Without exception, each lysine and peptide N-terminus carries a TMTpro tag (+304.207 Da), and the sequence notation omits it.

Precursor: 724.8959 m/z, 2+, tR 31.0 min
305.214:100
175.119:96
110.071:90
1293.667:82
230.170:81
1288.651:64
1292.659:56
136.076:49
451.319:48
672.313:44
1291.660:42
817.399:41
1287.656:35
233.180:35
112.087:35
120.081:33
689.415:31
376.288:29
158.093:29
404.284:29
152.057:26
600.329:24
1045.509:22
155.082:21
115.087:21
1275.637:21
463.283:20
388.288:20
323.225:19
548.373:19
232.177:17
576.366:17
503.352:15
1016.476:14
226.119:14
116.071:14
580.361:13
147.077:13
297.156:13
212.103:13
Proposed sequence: VVEGPAQAMSR (prob. 99%)
Mods: only the fixed ones
Elemental formula: C55[13C]7H106N16[15N]2O19S
Monoisotopic mass: 1447.7778 Da
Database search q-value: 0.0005
Protein match: Apolipoprotein L2 (APOL2, Q9BQE5)
Protein's organism: Homo sapiens
Neutral mass: 1447.777 Da
Residues whose order the peaks leave open: P5-S10
Ions assigned:
* 305.214 = whole tag
* 175.119 = y(1)
* 817.399 = y(8)
* 112.087 = immonium R-NH3
* 689.415 = b(4)
* 376.288 = a(1)
* 158.093 = y(1)-NH3
* 404.284 = b(1)
* 1045.509 = y(10)
* 503.352 = b(2)
* 226.119 = internal GPA
* 297.156 = internal PAQ

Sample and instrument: The sample was obtained from Homo sapiens. Peptides were produced with trypsin as the protease. Instrument: Orbitrap Exploris 480 (fragmentation by HCD).